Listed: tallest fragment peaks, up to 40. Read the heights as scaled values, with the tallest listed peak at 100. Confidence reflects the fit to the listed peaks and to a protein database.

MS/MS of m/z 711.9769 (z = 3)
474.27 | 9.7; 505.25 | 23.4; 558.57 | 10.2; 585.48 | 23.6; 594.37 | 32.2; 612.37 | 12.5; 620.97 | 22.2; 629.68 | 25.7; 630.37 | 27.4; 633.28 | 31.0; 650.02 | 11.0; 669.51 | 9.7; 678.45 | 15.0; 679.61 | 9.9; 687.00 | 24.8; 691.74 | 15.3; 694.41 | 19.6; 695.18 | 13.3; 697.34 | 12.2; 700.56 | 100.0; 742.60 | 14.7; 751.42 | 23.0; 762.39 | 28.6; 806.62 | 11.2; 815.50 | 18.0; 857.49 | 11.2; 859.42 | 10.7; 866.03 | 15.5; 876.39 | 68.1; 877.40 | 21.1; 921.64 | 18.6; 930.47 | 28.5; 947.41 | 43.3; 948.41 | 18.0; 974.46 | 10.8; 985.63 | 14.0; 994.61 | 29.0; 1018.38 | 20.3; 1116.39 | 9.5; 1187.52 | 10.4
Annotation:
| m/z | ion |
|---|---|
| 505.25 | y(4) |
| 633.28 | y(5) |
| 762.39 | y(6) |
| 876.39 | y(7) |
| 947.41 | y(8) |
| 474.27 | y(8)++ |
| 1018.38 | y(9) |
| 1116.39 | b(10) |
| 1187.52 | b(11) |
| 594.37 | b(11)++ |
| 629.68 | b(12)++ |
| 687.00 | b(13)++ |
| 751.42 | b(14)++ |
| 815.50 | b(15)++ |
| 866.03 | b(16)++ |
| 930.47 | b(17)++ |
| 994.61 | b(18)++ |
| 985.63 | b(18)-H2O++ |
| 877.40 | y(7) M+1 |
| 948.41 | y(8) M+1 |
Candidate: GKEEGEENDQAANEQTEQK [very high, 99%]
Mods: none
Formula: C83H132N26O40
Theoretical neutral mass: 2132.9094 Da
Bonds covered: 9 of 18

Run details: Source species: Magallana gigas. The sample: material: gill mitochondria; extract: phosphoprotein-enriched mitochondrial proteins. The proteins were cleaved with trypsin. Fragments were measured at unit resolution, so match them within 0.5 m/z.